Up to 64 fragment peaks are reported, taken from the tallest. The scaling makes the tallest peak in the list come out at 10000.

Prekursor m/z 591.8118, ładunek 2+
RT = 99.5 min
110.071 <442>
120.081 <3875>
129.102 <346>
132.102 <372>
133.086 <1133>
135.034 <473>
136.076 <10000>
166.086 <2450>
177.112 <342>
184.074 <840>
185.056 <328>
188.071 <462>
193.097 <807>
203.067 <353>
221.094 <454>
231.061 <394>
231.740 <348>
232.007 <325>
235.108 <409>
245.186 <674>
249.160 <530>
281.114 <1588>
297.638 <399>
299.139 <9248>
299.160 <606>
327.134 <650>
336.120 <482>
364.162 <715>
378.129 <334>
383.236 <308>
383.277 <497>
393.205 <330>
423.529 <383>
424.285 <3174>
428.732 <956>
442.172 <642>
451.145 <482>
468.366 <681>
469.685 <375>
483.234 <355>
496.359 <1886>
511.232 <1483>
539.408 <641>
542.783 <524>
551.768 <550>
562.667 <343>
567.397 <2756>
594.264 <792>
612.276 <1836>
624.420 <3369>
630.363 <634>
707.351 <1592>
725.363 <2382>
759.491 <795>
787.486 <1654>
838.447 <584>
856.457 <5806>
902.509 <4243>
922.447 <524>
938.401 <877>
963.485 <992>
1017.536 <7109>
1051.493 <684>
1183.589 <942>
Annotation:
* 166.09 = y1 +F
* 281.11 = y2 +D
* 383.28 = b3 +RLL
* 496.36 = b4 +L
* 567.40 = b5 +A
* 624.42 = b6 +G
* 787.49 = b7 +Y
* 902.51 = b8 +D
* 1017.54 = b9 +D
* 378.13 = y3-H2O
* 468.37 = a4
* 759.49 = a7
* 193.10 = internal-GY-CO
* 203.07 = internal-DD-CO
* 221.09 = internal-GY
* 231.06 = internal-DD
* 336.12 = internal-GYD
* 451.15 = internal-GYDD
* 120.08 = F immonium
* 136.08 = Y immonium
Assignment: RLLLAGYDDF, probability 0.99
Elemental formula: C55H83N13O16
Calculated monoisotopic mass: 1181.6081 Da
Residues whose order the peaks leave open: R1-L3

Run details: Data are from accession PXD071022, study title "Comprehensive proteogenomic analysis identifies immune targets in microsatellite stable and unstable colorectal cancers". Sample: Homo sapiens. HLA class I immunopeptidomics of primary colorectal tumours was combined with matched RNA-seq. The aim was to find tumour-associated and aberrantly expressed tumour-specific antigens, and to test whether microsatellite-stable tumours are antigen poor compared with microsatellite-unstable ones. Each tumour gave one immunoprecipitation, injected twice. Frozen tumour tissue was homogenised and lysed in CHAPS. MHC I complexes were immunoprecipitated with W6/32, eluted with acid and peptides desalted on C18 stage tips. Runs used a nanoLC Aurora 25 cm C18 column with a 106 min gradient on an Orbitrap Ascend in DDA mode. The sample: material: primary tumor tissue (colon); clinical group: mucinous adenocarcinoma; extract: HLA class I peptides (W6/32 immunoprecipitation). Sample preparation did not include digestion with a protease. These spectra were measured on Orbitrap Ascend.